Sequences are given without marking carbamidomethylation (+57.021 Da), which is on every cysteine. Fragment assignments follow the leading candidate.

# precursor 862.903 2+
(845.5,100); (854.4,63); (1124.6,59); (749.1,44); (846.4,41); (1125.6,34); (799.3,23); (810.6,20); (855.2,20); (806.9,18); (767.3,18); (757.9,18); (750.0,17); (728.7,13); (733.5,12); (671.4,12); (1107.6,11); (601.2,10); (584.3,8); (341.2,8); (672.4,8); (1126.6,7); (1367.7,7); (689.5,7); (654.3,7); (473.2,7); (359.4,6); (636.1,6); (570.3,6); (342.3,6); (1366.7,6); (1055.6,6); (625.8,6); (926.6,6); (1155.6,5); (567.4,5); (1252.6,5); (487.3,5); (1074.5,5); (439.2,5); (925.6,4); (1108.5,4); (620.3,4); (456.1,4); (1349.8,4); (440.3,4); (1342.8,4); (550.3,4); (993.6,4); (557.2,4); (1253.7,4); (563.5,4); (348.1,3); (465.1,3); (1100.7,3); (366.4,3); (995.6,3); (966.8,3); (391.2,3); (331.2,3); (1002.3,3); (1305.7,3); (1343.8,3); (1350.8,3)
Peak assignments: 1124.6 -> y10 | 1125.6 -> y10 isotope | 728.7 -> b13 2+ | 671.4 -> y6 | 1107.6 -> y10-NH3 | 601.2 -> b5 | 584.3 -> b5-NH3 | 341.2 -> b3-H2O | 654.3 -> y6-NH3 | 473.2 -> b4 | 359.4 -> b3 | 570.3 -> y5 | 1366.7 -> y12 | 1155.6 -> b10 | 1252.6 -> y11 | 925.6 -> b8 | 1108.5 -> y10-NH3 isotope | 456.1 -> b4-NH3 | 1253.7 -> y11 isotope | 331.2 -> a3
ID: NPFNKPNIETGENHN (very high, 99%)
Mods: none
Bond coverage: 7 of 14
Source protein: SWI/SNF complex subunit SWI3 (SWI3, P32591)
Residues: 785-799
Organism: Saccharomyces cerevisiae
Cleavage: one end was not made by the enzyme

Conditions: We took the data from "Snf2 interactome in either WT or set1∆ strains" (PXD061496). The sample under study is from Saccharomyces cerevisiae. For digestion, trypsin was used. Recorded on Orbitrap Fusion. The fragment scans are low resolution (about ±0.5 m/z).